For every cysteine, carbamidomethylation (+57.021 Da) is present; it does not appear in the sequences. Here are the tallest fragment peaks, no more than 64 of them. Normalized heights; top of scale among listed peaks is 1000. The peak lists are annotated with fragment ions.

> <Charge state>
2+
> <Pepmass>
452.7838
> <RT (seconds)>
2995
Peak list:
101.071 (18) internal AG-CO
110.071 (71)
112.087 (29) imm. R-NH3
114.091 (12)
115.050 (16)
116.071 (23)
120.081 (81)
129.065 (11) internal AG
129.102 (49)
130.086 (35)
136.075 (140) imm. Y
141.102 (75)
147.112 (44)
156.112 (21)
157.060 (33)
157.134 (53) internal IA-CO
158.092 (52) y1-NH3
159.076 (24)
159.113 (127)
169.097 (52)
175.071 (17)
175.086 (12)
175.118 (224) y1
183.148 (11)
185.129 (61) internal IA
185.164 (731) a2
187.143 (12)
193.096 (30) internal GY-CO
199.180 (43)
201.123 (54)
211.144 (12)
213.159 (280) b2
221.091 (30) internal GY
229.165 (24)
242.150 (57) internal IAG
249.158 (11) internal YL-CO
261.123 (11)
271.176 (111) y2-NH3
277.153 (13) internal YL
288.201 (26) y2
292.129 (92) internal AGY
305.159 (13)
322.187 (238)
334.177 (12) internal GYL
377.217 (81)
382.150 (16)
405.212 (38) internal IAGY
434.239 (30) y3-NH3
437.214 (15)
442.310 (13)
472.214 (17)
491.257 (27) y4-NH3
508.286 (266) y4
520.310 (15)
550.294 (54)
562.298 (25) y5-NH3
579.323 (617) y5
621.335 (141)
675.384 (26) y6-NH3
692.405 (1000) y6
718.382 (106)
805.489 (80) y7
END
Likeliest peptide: VIIAGYLR (99%)
PTMs: none
Theoretical neutral mass: 903.5542 Da
Matched intensity: 72%
Backbone bonds with an ion: 6 of 7
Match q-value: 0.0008
Source protein: P83100 family protein (HMPREF9195_00864, A0AA87NV34)
Protein positions: 111-118
Measured neutral mass: 903.553 Da
Probably co-isolated: SVPALDFR, 2+, precursor 452.75. Ions: 322.187 [y2]; 437.214 [y3]; 550.294 [y4]; 621.335 [y5]; 718.382 [y6]

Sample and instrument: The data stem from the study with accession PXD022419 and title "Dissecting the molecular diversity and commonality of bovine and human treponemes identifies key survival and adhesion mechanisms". Experimental condition: material: cell pellet. Digestion of the proteins employed trypsin. Analysis was carried out on Q Exactive.